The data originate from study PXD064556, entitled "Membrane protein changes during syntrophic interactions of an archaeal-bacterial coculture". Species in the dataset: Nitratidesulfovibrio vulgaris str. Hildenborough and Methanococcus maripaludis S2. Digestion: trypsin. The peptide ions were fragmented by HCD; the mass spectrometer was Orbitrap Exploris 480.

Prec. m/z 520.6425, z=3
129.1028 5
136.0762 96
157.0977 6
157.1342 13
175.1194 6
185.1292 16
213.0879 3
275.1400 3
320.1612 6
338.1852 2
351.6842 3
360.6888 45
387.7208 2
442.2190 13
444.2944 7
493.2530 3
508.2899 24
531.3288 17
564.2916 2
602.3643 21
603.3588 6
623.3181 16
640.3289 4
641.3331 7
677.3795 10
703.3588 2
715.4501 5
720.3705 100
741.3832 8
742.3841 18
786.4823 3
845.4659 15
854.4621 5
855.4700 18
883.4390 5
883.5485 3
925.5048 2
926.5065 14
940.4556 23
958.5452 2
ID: IAAVHNAPAIASGIVR, firm
Modified residues: none | Theoretical neutral mass: 1558.8944 Da | Precursor error: +7.2 ppm | Bond coverage: 8 of 15 | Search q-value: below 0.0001 | Taxon: Nitratidesulfovibrio vulgaris | Precursor neutral mass: 1558.906 Da
Annotation:
157.1342	a2
175.1194	y1
185.1292	b2
387.7208	b8^2+
444.2944	y4
531.3288	y5
602.3643	y6
677.3795	b7
715.4501	y7
786.4823	y8
845.4659	b9
883.5485	y9
958.5452	b10
Likely interfering peptide: VGYPDGLYR/2 at m/z 520.27, with b2 157.0977, b3 320.1612, y2 338.1852, y4 508.2899, y5 623.3181, y6 720.3705, y7 883.4390, y8 940.4556